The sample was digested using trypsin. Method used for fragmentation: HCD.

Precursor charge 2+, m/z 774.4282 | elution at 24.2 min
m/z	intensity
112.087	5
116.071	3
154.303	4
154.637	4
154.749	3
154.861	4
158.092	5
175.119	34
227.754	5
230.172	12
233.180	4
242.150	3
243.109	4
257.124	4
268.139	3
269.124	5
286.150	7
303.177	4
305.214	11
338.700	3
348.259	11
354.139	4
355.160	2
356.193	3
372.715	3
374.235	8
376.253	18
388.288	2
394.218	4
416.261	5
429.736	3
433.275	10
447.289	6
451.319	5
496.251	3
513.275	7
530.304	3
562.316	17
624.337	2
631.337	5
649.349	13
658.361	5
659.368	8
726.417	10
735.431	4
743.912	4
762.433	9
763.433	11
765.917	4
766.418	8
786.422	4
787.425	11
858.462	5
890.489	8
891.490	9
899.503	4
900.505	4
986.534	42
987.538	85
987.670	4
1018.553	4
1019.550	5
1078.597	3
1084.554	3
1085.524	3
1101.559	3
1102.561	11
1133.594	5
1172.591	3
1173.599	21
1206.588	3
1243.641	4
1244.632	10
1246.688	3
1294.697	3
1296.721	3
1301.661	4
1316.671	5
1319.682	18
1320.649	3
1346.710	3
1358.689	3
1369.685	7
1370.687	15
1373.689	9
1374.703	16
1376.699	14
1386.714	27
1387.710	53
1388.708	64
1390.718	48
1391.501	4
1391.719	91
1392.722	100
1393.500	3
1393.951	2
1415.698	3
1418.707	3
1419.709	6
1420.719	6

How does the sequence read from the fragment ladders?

Given a precursor m/z of 774.4282 and a charge of 2+, the neutral mass equals 1546.842 Da.

From a start of water plus a proton (19.018), the y ions read from the C-terminal end:
y1 175.119: +156.101 = R
y2 303.177: +128.058 = Q
y3 416.261: +113.084 = L/I
y4 530.304: +114.043 = N
y5 658.361: +128.057 = Q
y6 786.422: +128.061 = Q
y7 899.503: +113.081 = L/I
y8 986.534: +87.031 = S
y9 1101.559: +115.025 = D
y10 1172.591: +71.032 = A
Last y ion to whole peptide (MH+): 375.26 = A with the terminal +304.21

b-ion series, N-terminus onward, starting at 1.007 (a proton):
b1 376.253: +375.246 = A with the terminal +304.21
b2 447.289: +71.036 = A
b3 562.316: +115.027 = D
b4 649.349: +87.033 = S
b5 762.433: +113.084 = L/I
b6 890.489: +128.056 = Q
b7 1018.553: +128.064 = Q

The peptide comes out as (tmtpro)-AADSLQQNLQR, calculated mass 1546.839 Da. Note that the steps do not separate L from I.

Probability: 99%
Ions assigned:
175.119  y1 +R
303.177  y2 +Q
416.261  y3 +L
530.304  y4 +N
658.361  y5 +Q
786.422  y6 +Q
899.503  y7 +L
986.534  y8 +S
1101.559  y9 +D
1172.591  y10 +A
376.253  b1 +(tmtpro)-A
447.289  b2 +A
562.316  b3 +D
649.349  b4 +S
762.433  b5 +L
890.489  b6 +Q
1018.553  b7 +Q
158.092  y1-NH3
286.150  y2-NH3
513.275  y4-NH3
631.337  b4-H2O
348.259  a1
765.917  parent-NH3++
356.193  int. QNL
112.087  imm(R-NH3)
305.214  intact tag
900.505  y7 M+1
1019.550  b7 M+1